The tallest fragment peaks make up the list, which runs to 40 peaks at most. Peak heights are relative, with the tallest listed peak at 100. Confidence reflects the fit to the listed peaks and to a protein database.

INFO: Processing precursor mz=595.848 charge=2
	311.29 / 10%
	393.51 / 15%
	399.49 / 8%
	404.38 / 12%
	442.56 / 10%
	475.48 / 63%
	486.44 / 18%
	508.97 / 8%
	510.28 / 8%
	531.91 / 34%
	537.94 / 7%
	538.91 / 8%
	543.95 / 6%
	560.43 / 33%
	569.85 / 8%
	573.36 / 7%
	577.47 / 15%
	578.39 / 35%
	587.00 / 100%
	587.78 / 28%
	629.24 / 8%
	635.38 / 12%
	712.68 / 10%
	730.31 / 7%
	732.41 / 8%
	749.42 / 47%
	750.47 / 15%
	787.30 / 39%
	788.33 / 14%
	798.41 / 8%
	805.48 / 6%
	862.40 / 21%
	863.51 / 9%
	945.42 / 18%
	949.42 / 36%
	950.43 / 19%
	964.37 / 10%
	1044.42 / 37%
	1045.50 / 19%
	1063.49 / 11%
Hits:
#1 AGISLNNKFVK [99%]
Molecular formula: C54H91N15O15
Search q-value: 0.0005
Source protein: Glyceraldehyde-3-phosphate dehydrogenase (BEMITA_LOCUS8177, M9V879)
Location: 296-306
Organism: Bemisia tabaci
Measured neutral mass: 1189.681 Da
Order not fixed by the main ion series: N7-K8
What each peak is:
587.00,prec-H2O²⁺
475.48,y8²⁺
749.42,y6
1044.42,b10
949.42,y8
531.91,y9²⁺
560.43,y10²⁺
862.40,y7
1045.50,b10 iso1
950.43,y8 iso1
945.42,b9
750.47,y6 iso1
635.38,y5
863.51,y7 iso1
732.41,y6-NH3
798.41,b8

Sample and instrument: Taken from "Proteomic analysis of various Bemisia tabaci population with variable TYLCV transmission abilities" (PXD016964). Taxonomy: Bemisia tabaci. The sample: material: whole adult insects; medium: cotton seedlings. The proteins underwent trypsin digestion. Spectrometer: LTQ Orbitrap Velos. Fragment masses are of low resolution, good to about 0.5 m/z.